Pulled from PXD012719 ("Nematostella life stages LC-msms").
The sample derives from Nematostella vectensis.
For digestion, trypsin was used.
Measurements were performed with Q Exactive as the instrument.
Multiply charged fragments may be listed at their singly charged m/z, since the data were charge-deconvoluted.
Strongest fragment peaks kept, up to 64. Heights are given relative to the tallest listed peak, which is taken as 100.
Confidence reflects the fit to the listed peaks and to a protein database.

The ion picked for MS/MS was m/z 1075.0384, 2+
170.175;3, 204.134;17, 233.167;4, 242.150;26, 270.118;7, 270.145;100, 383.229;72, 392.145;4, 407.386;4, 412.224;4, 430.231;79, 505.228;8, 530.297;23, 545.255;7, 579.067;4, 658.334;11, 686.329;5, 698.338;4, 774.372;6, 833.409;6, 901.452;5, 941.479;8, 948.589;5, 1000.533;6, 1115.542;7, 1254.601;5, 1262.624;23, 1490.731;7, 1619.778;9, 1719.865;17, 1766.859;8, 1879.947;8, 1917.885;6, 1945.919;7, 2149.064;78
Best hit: [+42.0106]-AGVLFEDIFDVKDIDPEGK 0.99
Monoisotopic mass: 2148.0627 Da | Precursor mass error: -0.2 ppm | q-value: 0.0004 | From protein: DNA-directed RNA polymerases I, II, and III subunit RPABC3 (NEMVEDRAFT_v1g237030, A7S8M4) | Location: 2-20
Assignments:
170.175;3 <?>, 204.134;17 <y(2)>, 233.167;4 <?>, 242.150;26 <a(3)>, 270.118;7 <?>, 270.145;100 <b(3)>, 383.229;72 <b(4)>, 392.145;4 <FED internal>, 407.386;4 <?>, 412.224;4 <y(4)-H2O>, 430.231;79 <y(4)>, 505.228;8 <LFED internal>, 530.297;23 <b(5)>, 545.255;7 <y(5)>, 579.067;4 <?>, 658.334;11 <y(6)>, 686.329;5 <?>, 698.338;4 <?>, 774.372;6 <b(7)>, 833.409;6 <?>, 901.452;5 <y(8)>, 941.479;8 <?>, 948.589;5 <?>, 1000.533;6 <y(9)>, 1115.542;7 <y(10)>, 1254.601;5 <?>, 1262.624;23 <y(11)>, 1490.731;7 <y(13)>, 1619.778;9 <y(14)>, 1719.865;17 <b(15)>, 1766.859;8 <y(15)>, 1879.947;8 <y(16)>, 1917.885;6 <?>, 1945.919;7 <b(17)>, 2149.064;78 <p>